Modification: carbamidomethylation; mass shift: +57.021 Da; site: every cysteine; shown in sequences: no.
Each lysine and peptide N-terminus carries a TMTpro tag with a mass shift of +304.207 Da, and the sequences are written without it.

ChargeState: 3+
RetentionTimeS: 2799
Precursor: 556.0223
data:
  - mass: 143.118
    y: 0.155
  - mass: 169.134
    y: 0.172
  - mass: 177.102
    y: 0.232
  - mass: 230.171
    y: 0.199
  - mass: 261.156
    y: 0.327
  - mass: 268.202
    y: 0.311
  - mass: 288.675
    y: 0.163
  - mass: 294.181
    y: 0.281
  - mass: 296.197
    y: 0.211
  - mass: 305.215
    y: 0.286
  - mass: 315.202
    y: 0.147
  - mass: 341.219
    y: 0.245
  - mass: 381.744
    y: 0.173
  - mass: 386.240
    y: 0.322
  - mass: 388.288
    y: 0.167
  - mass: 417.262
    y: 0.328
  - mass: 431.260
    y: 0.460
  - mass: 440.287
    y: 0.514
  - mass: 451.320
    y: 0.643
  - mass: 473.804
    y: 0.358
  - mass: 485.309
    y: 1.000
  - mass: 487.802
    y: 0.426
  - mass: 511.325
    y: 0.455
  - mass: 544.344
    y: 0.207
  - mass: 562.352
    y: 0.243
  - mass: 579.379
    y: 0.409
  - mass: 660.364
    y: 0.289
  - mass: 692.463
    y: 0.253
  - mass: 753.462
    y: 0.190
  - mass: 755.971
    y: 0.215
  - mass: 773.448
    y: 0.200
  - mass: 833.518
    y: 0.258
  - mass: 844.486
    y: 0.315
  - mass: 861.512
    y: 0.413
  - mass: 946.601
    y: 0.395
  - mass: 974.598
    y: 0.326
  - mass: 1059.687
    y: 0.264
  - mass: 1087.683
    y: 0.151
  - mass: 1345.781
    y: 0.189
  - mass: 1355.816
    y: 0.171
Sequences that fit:
1. RDTLALLQK (99%)
Modifications: only the fixed ones; Elemental formula: C62[13C]14H134N16[15N]4O20; Calculated monoisotopic mass: 1665.0434 Da; Precursor error: +1.0 ppm; Share of listed intensity explained: 47%; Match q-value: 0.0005; Taxon: Homo sapiens; Residues the ladder does not order: R1-D2, T3-A5
What each peak is: b2 2+ = 288.675, whole tag = 305.215, b5 2+ = 431.260, y1 = 451.320, b6 2+ = 487.802, b7 2+ = 544.344, y2-NH3 = 562.352, y2 = 579.379, b3-NH3 = 660.364, y3 = 692.463, b4-NH3 = 773.448, a5 = 833.518, b5-NH3 = 844.486, b5 = 861.512, a6 = 946.601, b6 = 974.598, a7 = 1059.687, b7 = 1087.683

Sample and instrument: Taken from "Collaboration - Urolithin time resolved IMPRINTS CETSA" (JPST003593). Biological source: Homo sapiens. Recorded for this sample: strain: HEK293; material: cells; fraction: 18. Proteolysis was carried out with trypsin. Spectra from Q Exactive, fragmentation method HCD.